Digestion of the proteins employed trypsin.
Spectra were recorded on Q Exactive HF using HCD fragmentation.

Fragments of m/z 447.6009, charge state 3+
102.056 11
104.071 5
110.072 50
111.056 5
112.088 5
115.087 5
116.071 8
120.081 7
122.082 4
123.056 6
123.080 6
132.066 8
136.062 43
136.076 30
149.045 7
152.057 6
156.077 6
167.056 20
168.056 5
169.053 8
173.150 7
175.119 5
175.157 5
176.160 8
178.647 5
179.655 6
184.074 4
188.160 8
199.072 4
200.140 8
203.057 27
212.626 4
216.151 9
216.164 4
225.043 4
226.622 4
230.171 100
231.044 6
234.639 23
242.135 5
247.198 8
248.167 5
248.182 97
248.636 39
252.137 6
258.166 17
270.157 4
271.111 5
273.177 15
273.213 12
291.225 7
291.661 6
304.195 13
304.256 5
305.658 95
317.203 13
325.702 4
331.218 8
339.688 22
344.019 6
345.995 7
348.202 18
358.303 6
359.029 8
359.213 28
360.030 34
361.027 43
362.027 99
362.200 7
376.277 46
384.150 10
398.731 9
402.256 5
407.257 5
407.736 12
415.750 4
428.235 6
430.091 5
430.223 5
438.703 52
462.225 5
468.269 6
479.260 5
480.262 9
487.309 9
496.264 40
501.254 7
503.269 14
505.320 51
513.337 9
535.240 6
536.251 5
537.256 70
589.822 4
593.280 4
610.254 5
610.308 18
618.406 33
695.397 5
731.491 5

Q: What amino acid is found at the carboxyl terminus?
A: It is lysine (K).

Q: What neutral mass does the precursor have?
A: 1339.781 Da, obtained as 3 × (m/z − 1.00728).

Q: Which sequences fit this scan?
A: RTTHNIIEK(+229.16)
Estimated confidence: 98%
Competing matches: none found

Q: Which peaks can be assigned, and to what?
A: 376.277 (y1+ +K(+229.16)), 505.320 (y2+ +E), 618.406 (y3+ +I), 731.491 (y4+ +I), 496.264 (b4+), 248.636 (b4++), 610.308 (b5+ +N), 305.658 (b5++), 362.200 (b6++ +I), 487.309 (y2-H2O+), 593.280 (b5-NH3+), 468.269 (a4+), 102.056 (imm(E)), 110.072 (imm(H)), 112.088 (imm(R-NH3)), 230.171 (intact tag)

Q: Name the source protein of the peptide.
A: Sterol regulatory element-binding protein 2 (SREBF2, Q12772), residues 332 to 340.

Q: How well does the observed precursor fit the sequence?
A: Error in ppm: +2.5 (calculated m/z 447.5998).